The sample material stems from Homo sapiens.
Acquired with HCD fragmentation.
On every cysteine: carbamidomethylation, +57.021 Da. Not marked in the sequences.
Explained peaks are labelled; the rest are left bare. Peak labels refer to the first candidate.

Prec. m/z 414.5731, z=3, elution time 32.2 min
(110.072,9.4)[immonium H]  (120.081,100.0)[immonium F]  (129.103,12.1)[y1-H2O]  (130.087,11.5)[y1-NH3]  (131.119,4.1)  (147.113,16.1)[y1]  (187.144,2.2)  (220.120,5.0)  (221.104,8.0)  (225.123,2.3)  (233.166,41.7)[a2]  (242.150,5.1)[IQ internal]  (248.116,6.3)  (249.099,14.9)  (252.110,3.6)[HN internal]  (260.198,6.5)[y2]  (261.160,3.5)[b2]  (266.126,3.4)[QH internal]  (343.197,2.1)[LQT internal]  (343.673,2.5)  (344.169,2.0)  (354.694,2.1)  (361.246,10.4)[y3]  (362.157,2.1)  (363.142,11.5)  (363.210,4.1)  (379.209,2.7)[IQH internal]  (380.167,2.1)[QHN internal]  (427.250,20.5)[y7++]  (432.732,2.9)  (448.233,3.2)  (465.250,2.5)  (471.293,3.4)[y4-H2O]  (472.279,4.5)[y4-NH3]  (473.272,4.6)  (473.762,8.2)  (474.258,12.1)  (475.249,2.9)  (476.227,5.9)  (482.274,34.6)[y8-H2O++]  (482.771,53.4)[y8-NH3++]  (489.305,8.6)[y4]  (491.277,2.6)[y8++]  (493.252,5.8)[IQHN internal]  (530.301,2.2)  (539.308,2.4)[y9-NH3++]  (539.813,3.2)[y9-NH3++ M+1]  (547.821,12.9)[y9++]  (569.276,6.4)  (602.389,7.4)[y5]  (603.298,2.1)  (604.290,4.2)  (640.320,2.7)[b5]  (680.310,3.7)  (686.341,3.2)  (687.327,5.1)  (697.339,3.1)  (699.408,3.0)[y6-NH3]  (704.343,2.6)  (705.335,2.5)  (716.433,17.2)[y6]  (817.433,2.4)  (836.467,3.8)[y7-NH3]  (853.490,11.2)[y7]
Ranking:
1. FIQHNLQTLK - 99%
Chemical formula: C57H92N16O15
Explained intensity: 74%
From protein: Lysophosphatidic acid receptor 6 (LPAR6, P43657)
Location: 325-334